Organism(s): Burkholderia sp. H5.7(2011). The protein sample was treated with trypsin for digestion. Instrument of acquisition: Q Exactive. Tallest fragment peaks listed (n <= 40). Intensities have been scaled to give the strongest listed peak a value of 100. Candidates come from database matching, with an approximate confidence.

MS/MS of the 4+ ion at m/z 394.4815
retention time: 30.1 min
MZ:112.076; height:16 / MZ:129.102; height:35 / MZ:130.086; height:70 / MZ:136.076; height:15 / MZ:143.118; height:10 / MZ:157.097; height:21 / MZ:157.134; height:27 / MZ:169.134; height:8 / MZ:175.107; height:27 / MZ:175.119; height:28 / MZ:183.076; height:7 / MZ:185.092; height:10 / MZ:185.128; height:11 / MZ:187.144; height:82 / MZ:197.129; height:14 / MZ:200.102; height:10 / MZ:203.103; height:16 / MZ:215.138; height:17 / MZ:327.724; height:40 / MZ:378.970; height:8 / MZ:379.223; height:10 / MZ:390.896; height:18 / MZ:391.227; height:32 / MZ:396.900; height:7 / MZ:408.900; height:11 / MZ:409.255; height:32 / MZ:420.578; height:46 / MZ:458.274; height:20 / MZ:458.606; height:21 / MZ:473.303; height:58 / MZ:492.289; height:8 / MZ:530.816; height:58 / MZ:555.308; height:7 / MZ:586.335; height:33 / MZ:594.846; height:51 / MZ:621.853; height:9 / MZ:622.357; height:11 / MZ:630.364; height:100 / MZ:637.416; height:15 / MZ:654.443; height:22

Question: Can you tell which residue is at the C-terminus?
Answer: R (arginine).

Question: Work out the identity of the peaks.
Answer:
  175.12 y1 +R
  654.44 y5
  327.72 y5(2+)
  409.26 y6(2+) +Y
  473.30 y7(2+) +K
  530.82 y8(2+) +D
  594.85 y9(2+) +Q
  396.90 y9(3+)
  630.36 y10(2+) +A
  420.58 y10(3+)
  458.27 y11(3+) +L
  203.10 b2 +TT
  637.42 y5-17
  586.34 y9-17(2+)
  621.85 y10-17(2+)
  185.09 b2-18
  175.11 a2
  157.13 LA-28 internal
  185.13 LA internal
  187.14 TL-28 internal
  197.13 TL-18 internal
  200.10 AQ internal
  215.14 TL internal
  136.08 Imm-Y
  458.61 y11(3+) M+1
  622.36 y10-17(2+) M+1

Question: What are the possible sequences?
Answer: TTLAQDKYPIIRR - 99%

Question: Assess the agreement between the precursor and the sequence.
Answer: Theoretical m/z 394.4808; mass error +1.8 ppm.

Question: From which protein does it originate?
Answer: Phosphoenolpyruvate synthase (DPR02_25205, A0AAQ0JHV1, Burkholderia cepacia), residues 251 to 263; the same sequence is also encoded elsewhere (other genes: 14).